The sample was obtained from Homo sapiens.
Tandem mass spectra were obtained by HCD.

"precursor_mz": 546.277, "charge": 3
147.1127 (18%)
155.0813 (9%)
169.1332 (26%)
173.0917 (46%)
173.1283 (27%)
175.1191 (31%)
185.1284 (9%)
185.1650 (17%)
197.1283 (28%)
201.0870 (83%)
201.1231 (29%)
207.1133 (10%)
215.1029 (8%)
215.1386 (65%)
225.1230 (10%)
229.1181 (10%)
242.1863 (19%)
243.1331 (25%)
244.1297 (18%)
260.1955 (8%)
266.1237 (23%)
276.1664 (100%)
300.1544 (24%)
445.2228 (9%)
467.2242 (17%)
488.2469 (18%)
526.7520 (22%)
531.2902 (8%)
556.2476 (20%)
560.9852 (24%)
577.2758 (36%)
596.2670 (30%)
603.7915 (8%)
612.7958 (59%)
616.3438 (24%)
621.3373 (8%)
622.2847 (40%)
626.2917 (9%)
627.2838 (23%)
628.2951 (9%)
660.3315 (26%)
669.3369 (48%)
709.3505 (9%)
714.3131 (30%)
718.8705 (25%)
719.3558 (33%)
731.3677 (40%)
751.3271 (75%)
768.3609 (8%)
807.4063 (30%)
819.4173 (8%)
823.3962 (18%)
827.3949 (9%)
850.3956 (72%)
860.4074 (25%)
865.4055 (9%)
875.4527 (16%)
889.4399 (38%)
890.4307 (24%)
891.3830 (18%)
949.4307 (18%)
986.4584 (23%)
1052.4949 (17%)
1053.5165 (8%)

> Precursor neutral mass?
From (m/z − 1.00728) × 3 we get 1635.809 Da.

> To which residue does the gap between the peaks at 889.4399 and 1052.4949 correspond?
The separation is 163.0550, consistent with tyrosine (Y) at residue mass 163.0633.

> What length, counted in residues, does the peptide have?
It has 15 residues.

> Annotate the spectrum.
173.0917 is a2; 175.1191 is y1; 185.1284 is int(LA); 201.0870 is b2; 201.1231 is int(EV-CO); 229.1181 is int(EV); 244.1297 is int(DK); 276.1664 is y2; 300.1544 is b3; 445.2228 is y8 2+; 488.2469 is y4; 526.7520 is y9 2+; 577.2758 is y10 2+; 603.7915 is y11-H2O 2+; 612.7958 is y11 2+; 616.3438 is y5; 660.3315 is y12-H2O 2+; 669.3369 is y12 2+; 718.8705 is y13 2+; 731.3677 is y6; 889.4399 is y8; 1052.4949 is y9

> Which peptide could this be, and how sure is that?
AEVLATYGTDKPDTR - confident

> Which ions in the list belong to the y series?
y1, y2, y4, y5, y6, y8, y9, y10, y11, y12 and y13.

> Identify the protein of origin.
Aspartate--tRNA ligase, mitochondrial (DARS2, Q6PI48), residues 322 to 336.

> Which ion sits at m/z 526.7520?
Ion y9 2+ is the peak at m/z 526.7520: the last 9 residues (YGTDKPDTR), charge 2+.